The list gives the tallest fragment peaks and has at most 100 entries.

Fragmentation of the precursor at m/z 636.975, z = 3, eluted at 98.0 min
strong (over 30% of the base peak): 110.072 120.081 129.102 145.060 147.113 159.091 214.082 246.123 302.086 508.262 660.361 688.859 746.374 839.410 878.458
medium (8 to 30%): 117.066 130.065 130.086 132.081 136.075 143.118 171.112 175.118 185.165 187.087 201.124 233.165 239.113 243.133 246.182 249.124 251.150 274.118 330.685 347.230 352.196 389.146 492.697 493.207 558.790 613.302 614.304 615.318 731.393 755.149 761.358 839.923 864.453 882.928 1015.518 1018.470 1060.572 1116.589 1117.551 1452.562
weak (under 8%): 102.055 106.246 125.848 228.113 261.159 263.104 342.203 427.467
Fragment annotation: y_1+ +K = 147.113, y_2+ +V = 246.182, y_3+ +T = 347.230, y_6+ +PSE = 660.361, y_6++ = 330.685, y_7+ +A = 731.393, y_8+ +F = 878.458, y_9+ +H = 1015.518, y_9++ = 508.262, y_10+ +T = 1116.589, y_10++ = 558.790, y_11++ +L = 615.318, y_12++ +F = 688.859, y_13++ +D = 746.374, y_14++ +W = 839.410, y_15++ +S = 882.928, b_2+ +GS = 145.060, y_1-H2O+ = 129.102, y_1-NH3+ = 130.086, b_3-H2O+ = 214.082, a_2+ = 117.066, int TV = 201.124, int FL-CO = 233.165, int TH = 239.113, int SW-CO = 246.123, int FL = 261.159, int DF = 263.104, int SW = 274.118, int LTH = 352.196, int SWD = 389.146, Imm-E = 102.055, Imm-H = 110.072, Imm-F = 120.081, Imm-W = 159.091
Peptide: GSSWDFLTHFAPSETVK (confidence 99%)
Mods: none | Elemental formula: C88H125N21O27 | Monoisotopic mass: 1907.9054 Da | Share of listed intensity explained: 73% | Backbone bonds with an ion: 13 of 16 | Order taken from the database: G1-S2, P12-E14

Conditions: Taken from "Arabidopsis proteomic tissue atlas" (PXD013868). The sample derives from Arabidopsis thaliana. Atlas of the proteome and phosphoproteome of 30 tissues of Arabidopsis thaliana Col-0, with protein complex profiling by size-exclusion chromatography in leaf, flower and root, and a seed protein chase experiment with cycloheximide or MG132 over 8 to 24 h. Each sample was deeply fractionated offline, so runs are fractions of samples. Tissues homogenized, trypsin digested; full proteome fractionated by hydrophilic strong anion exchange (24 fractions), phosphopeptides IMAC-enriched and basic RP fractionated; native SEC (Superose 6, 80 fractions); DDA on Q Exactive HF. Sample details: strain: Columbia-0; genotype: wild type. The peptides result from digestion with trypsin. Spectra were acquired by HCD fragmentation; the instrument was Q Exactive HF.